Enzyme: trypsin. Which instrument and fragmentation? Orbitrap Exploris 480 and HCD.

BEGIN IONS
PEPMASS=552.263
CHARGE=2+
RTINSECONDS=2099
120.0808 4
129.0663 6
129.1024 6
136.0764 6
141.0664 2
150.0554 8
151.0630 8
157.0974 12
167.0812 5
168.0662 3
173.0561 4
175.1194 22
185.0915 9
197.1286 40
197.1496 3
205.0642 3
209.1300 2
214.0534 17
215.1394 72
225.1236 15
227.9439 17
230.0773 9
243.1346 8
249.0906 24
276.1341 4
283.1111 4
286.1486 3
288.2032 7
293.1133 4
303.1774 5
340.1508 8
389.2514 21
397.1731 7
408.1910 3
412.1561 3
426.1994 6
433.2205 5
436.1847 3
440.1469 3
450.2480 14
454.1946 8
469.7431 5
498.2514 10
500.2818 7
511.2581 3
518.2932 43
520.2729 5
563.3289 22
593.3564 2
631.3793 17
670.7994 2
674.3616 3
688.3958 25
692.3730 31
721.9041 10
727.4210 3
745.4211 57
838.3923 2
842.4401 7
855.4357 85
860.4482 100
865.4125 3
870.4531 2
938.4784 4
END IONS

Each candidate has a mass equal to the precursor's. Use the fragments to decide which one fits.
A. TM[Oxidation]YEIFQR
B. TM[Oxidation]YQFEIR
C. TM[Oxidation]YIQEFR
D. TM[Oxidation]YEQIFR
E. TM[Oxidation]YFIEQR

A, TM[Oxidation]YEIFQR.

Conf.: 99%
Fragment matches:
- 855.4357: y6+
- 692.3730: y5+
- 249.0906: b2+
- 175.1194: y1+
- 563.3289: y4+
- 450.2480: y3+
- 185.0915: b2-CH4SO+
- 136.0764: immonium Y
- 433.2205: y3-NH3+
- 303.1774: y2+
- 938.4784: y7-CH4SO+
- 120.0808: immonium F
- 865.4125: b7-CH4SO+
- 286.1486: y2-NH3+
- 674.3616: y5-H2O+
- 440.1469: internal-M[Oxidation]YE
- 412.1561: b3+
Probable co-eluting peptide: EIDGGLETLR, 2+, precursor 551.79. Ions: b2+ 243.1346, y2+ 288.2032, y3+ 389.2514, y4+ 518.2932, y5+ 631.3793, y6+ 688.3958, y7+ 745.4211, y8+ 860.4482